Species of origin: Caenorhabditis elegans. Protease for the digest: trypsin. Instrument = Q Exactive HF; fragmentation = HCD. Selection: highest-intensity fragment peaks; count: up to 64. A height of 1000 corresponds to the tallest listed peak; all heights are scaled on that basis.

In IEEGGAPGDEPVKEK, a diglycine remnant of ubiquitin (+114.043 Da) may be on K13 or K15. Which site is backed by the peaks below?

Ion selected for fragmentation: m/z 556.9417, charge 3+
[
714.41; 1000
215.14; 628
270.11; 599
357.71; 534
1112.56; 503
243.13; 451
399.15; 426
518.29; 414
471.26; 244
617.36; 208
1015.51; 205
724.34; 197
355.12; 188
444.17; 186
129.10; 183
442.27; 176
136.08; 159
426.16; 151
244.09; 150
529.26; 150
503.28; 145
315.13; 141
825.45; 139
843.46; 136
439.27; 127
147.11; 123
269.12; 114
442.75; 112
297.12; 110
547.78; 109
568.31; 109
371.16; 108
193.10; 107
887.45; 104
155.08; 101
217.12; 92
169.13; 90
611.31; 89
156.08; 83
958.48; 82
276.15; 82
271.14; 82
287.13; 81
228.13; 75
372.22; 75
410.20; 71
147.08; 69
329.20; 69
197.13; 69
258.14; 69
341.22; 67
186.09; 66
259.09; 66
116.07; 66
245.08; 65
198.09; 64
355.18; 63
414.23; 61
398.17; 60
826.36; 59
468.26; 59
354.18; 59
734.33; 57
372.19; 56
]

The observation of y1 at 147.11 and y2 at 276.15 is consistent with K13 and inconsistent with K15. The modification sits at K13, so the peptide is IEEGGAPGDEPVK(+114.04)EK.

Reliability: 0.99
Annotated peaks:
147.11 → y1
276.15 → y2
518.29 → y3
617.36 → y4
714.41 → y5
357.71 → y5^2+
843.46 → y6
958.48 → y7
1015.51 → y8
1112.56 → y9
243.13 → b2
826.36 → b9
129.10 → y1-H2O
258.14 → y2-H2O
825.45 → y6-H2O
547.78 → y9-H2O^2+
215.14 → a2
155.08 → internal PG
169.13 → internal PV-CO
186.09 → internal GGA
197.13 → internal PV
244.09 → internal EGG
245.08 → internal DE
259.09 → internal EE
270.11 → internal PGD
315.13 → internal EGGA
354.18 → internal K(+114.04)E-H2O
372.19 → internal K(+114.04)E
399.15 → internal PGDE
439.27 → internal PVK(+114.04)
471.26 → internal VK(+114.04)E
568.31 → internal EPVK(+114.04)